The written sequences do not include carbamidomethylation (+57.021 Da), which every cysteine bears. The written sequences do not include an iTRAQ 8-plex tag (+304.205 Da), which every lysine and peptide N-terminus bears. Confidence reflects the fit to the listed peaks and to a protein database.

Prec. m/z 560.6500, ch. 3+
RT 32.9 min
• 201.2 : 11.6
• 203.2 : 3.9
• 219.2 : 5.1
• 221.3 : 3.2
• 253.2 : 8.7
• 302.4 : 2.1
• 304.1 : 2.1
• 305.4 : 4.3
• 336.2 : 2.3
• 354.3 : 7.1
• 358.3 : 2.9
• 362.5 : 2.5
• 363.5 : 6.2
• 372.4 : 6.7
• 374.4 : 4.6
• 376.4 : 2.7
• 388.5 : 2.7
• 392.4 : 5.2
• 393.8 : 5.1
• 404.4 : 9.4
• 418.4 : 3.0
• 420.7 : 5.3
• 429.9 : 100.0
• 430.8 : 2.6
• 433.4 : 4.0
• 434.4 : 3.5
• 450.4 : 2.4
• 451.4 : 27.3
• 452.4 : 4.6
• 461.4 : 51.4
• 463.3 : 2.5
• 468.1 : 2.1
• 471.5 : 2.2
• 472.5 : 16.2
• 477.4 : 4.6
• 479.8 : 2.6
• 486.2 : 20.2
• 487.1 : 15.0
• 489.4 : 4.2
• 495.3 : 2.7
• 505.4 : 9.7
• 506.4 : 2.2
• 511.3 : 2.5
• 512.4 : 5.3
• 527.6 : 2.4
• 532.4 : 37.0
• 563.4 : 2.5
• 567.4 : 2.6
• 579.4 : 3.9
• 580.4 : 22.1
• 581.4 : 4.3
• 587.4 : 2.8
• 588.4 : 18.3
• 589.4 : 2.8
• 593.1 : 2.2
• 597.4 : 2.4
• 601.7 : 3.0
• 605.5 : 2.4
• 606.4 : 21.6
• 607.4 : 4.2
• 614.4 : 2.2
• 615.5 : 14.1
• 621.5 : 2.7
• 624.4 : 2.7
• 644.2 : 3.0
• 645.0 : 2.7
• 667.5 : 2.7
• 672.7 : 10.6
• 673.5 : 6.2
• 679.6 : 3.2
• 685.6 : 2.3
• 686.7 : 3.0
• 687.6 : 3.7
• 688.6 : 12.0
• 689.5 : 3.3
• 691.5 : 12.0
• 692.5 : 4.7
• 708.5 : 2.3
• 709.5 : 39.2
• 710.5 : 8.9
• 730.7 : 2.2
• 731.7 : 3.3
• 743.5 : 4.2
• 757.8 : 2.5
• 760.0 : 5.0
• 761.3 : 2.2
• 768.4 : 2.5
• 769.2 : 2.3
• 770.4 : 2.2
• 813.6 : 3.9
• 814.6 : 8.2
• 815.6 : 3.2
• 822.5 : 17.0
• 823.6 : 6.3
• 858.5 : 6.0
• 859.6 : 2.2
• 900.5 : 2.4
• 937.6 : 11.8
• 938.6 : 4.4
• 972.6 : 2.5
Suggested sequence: SITHDIEEK 99%
Modified residues: only the fixed ones
Elemental formula: C59[13C]14H122N18[15N]2O24
Calculated mass: 1678.9351 Da
Precursor mass error: -4.1 ppm
Explained intensity: 48%
Backbone bonds with an ion: 8 of 8
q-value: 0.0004
Residues whose order the peaks leave open: none
Marked peaks: 429.9 -> b5^2+, 709.5 -> y3, 451.4 -> y1, 580.4 -> y2, 606.4 -> b3, 486.2 -> b6^2+, 588.4 -> b3-H2O or y7^2+, 822.5 -> y4, 615.5 -> b8^2+, 691.5 -> y3-H2O, 937.6 -> y5, 505.4 -> b2, 710.5 -> y3 13C, 823.6 -> y4 13C, 858.5 -> b5, 392.4 -> b1, 452.4 -> y1 13C, 938.6 -> y5 13C, 581.4 -> y2 13C, 743.5 -> b4, 607.4 -> b3 13C, 859.6 -> b5 13C, 506.4 -> b2 13C

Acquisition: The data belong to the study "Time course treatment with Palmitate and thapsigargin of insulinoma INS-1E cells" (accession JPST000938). The specimen is from Rattus rattus. Sample conditions: material: INS-1E insulinoma cells; strain: INS-1E. Digested with trypsin. Spectra from LTQ Orbitrap Velos, fragmentation method CID. Fragment m/z values are accurate only to about 0.5.